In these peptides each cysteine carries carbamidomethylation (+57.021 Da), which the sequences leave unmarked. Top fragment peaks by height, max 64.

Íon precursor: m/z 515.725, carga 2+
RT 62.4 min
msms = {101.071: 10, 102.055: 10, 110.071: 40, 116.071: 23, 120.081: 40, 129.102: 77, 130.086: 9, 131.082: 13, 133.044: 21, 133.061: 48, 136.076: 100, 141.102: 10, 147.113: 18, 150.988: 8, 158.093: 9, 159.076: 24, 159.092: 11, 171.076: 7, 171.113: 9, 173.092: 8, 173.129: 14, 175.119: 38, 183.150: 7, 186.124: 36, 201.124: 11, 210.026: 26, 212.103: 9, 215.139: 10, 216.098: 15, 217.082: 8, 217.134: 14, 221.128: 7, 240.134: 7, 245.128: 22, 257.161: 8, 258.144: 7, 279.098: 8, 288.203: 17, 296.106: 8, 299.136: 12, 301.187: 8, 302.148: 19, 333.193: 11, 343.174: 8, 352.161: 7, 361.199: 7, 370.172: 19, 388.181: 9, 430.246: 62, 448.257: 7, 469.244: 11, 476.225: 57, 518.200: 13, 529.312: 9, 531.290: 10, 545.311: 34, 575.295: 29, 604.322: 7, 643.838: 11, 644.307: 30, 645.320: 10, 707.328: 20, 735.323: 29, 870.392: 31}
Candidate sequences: {"GRFDVCYN": "95%"}
Modified residues: only the fixed ones
Monoisotopic mass: 1029.4338 Da
Intensity explained: 29%
Bonds covered: 5 of 7
Neutral mass: 1029.435 Da
Order taken from the database: G1-F3
Peaks accounted for: 120.081: F immonium, 133.044: C(cam) immonium, 133.061: y1, 136.076: Y immonium, 279.098: y2-NH3, 361.199: b3, 476.225: b4, 575.295: b5, 707.328: a6, 735.323: b6

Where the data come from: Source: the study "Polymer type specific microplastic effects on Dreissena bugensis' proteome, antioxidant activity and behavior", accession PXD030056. The sample analysed here came from Dreissena rostriformis bugensis. The peptides come from proteins digested with trypsin. Acquisition instrument: Q Exactive HF-X.